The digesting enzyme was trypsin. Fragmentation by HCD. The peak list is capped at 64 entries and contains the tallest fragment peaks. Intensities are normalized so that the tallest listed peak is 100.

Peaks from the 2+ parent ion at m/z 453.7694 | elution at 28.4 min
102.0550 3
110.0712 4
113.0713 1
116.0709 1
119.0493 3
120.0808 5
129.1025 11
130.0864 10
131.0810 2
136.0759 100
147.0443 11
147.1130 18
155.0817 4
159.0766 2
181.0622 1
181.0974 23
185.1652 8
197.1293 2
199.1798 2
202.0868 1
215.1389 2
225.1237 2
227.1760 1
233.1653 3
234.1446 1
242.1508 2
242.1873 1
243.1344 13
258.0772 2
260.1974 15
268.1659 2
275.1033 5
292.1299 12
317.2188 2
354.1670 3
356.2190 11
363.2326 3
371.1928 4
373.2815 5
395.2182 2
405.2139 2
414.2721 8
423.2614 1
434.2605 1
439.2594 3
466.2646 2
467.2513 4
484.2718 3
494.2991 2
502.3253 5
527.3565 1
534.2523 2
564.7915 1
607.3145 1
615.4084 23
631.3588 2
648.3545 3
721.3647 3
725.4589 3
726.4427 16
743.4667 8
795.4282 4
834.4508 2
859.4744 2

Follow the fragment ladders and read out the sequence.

The precursor is at m/z 453.7694, its charge is 2+, and its neutral mass is 905.524 Da.

y series, read from the C-terminus, starting from water plus a proton (19.018):
y1 147.1130: +128.0952 = K
y2 260.1974: +113.0844 = L/I
y3 373.2815: +113.0841 = L/I
y4 502.3253: +129.0438 = E
y5 615.4084: +113.0831 = L/I
y6 743.4667: +128.0583 = Q
Last y -> MH+ (whole peptide): 163.06 = Y

In the b series, reading runs from the N-terminus and begins at a proton (1.007):
b2 292.1299: +291.1226 = possibly Q + Y (order not shown)
b3 405.2139: +113.0840 = L/I
b4 534.2523: +129.0384 = E
From the final b ion to the whole peptide (MH+ minus water): 354.27 = residues not identified by this step

The peptide matched here is YQLEIIK; its mass is calculated as 905.522 Da. The steps do not tell L from I, so the letters chosen there are not shown by the ladders.

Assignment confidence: very high, 98%
Annotated peaks:
136.0759  Imm-Y
615.4084  y(5)
147.1130  y(1)
726.4427  y(6)-NH3
260.1974  y(2)
243.1344  LE internal
292.1299  b(2)
129.1025  y(1)-H2O
356.2190  LEI internal
130.0864  y(1)-NH3
743.4667  y(6)
373.2815  y(3)
502.3253  y(4)
275.1033  b(2)-NH3
371.1928  QLE internal
102.0550  Imm-E
725.4589  y(6)-H2O
363.2326  y(6)-H2O 2+
215.1389  LE-CO internal
534.2523  b(4)
199.1798  II-CO internal
225.1237  LE-H2O internal
405.2139  b(3)
242.1508  QL internal
242.1873  y(2)-H2O
227.1760  II internal
Looks chimeric with: VLGTEDLHAYLK (3+), giving y(3) 423.2614, y(4) 494.2991, y(5) 631.3588, y(7) 859.4744